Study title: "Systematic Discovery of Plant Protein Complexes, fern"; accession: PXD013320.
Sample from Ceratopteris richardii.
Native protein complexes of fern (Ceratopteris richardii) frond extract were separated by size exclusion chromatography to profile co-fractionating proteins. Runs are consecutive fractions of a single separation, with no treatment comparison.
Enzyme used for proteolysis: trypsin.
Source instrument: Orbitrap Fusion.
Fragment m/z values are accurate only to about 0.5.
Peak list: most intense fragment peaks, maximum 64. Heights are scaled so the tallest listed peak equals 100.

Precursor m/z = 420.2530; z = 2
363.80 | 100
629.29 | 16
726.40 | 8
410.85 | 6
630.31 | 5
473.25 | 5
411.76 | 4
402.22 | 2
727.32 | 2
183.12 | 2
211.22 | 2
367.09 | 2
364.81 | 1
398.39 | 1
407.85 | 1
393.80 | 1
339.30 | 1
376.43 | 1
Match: IPGVTPAGK 90%
PTMs: none
Chemical formula: C38H66N10O11
Share of listed intensity explained: 86%
Backbone bonds with an ion: 3 of 8
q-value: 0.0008
Protein: Chitin-binding type-4 domain-containing protein (KP509_24G052800, A0A8T2RXV6)
Residues: 169-177
Taxon: Ceratopteris richardii
Measured neutral mass: 838.491 Da
Order not fixed by the main ion series: G3-V4, T5-K9
Assignments:
y5	473.25
y7	629.29
y8	726.40
y8^2+	363.80
a2	183.12
y7 isotope	630.31
y8 isotope	727.32